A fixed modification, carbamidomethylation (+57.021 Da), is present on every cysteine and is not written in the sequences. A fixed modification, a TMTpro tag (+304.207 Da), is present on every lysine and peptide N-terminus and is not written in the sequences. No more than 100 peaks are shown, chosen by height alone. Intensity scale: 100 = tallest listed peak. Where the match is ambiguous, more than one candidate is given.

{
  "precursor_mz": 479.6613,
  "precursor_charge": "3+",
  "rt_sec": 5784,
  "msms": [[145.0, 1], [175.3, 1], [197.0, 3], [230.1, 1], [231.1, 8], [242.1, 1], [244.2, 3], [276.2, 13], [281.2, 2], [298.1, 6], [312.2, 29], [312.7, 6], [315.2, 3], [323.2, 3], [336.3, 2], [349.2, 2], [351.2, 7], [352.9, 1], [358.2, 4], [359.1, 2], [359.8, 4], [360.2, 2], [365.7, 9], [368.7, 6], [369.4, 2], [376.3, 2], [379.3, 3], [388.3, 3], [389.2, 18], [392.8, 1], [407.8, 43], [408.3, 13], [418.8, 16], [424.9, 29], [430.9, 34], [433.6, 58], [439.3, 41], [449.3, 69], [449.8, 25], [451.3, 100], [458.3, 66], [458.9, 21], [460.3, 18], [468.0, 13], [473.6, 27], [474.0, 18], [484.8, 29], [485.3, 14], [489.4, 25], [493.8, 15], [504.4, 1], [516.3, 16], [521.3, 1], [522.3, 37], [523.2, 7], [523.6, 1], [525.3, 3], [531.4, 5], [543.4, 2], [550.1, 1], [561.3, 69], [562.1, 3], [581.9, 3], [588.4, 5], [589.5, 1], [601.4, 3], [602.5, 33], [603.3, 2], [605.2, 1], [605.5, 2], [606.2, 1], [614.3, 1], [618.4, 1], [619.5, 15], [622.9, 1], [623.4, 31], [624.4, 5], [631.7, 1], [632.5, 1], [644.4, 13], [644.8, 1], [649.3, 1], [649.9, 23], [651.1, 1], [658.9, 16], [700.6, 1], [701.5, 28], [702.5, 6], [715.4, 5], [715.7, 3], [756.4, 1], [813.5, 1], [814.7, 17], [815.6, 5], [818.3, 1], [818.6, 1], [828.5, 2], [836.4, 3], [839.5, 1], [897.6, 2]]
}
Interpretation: LLGLITAK
Chance of being right: 99%
Calculated monoisotopic mass: 1435.9623 Da | Intensity explained: 44% | Cleavages seen: 6 of 7 | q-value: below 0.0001 | Taxon: Streptomyces formicae | Order taken from the database: L1-L2
Explained peaks: y1 451.3 | b6-18^2 449.3 | b6^2 458.3 | b5^2 407.8 | y2 522.3 | y3 623.4 | y3^2 312.2 | b7-18^2 484.8 | b4 701.5 | precursor-18^3 474.0 | b5 814.7 | b7^2 493.8 | y2 M+1 523.2 | b4^2 351.2 | y4^2 368.7 | b4 M+1 702.5 | b5 M+1 815.6 | b3 588.4 | y3 M+1 624.4 | b2 531.4 | y4-18^2 359.8 | b3 M+1 589.5

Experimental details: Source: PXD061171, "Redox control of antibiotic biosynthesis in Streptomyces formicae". Sample origin: Streptomyces formicae. Experimental condition: material: whole-cell biomass; medium: SFM agar; time: 5 days growth. The digestion used trypsin. MS/MS on Orbitrap Eclipse, fragmentation by CID. Fragment tolerance: 0.5 m/z.